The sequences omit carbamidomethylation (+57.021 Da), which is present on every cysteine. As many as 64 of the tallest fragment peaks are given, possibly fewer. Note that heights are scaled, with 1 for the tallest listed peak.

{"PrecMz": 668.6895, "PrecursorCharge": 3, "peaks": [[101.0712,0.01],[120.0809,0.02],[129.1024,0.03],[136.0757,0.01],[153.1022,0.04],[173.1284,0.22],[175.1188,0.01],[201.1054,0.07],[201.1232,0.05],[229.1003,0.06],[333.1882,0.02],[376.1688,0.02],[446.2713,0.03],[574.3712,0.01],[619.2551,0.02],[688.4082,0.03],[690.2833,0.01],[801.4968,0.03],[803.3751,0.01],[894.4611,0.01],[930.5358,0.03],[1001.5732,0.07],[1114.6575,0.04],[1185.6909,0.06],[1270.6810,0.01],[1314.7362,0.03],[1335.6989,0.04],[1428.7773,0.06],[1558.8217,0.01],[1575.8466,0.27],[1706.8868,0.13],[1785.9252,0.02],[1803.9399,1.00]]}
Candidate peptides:
#1 TVPMFNEALAELNKIASR (99%)
PTMs: none; Elemental formula: C88H146N24O27S; Monoisotopic mass: 2003.0510 Da; Matched intensity: 92%; Species: Escherichia coli; Stretches of unproven order: T1-V2, A16-S17
Fragment matches:
y(1): 175.1188
y(3): 333.1882
y(4): 446.2713
y(5): 574.3712
y(6): 688.4082
y(7): 801.4968
y(8): 930.5358
y(9): 1001.5732
y(10): 1114.6575
y(11): 1185.6909
y(12): 1314.7362
y(13): 1428.7773
y(14): 1575.8466
y(15): 1706.8868
y(16): 1803.9399
b(2): 201.1232
y(16)-H2O: 1785.9252
a(2): 173.1284
internal PM-CO: 201.1054
internal PM: 229.1003
internal PMF: 376.1688
internal PMFNE: 619.2551
imm(F): 120.0809

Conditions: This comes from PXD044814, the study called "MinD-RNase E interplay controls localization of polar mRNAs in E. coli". Origin (species): Escherichia coli. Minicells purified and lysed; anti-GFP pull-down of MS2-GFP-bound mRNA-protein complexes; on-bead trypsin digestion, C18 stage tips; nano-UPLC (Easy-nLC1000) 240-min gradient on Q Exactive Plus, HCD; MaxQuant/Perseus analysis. Sample details: strain: chi1488 (minicell-producing); material: minicells (cell poles); extract: anti-GFP pull-down of MS2-GFP-bound RNA, on-bead tryptic digest. The digestion used trypsin. The peptides were measured on Q Exactive Plus. Peaks come from MaxQuant's processed lists, in which most multiply charged fragments are given as 1+.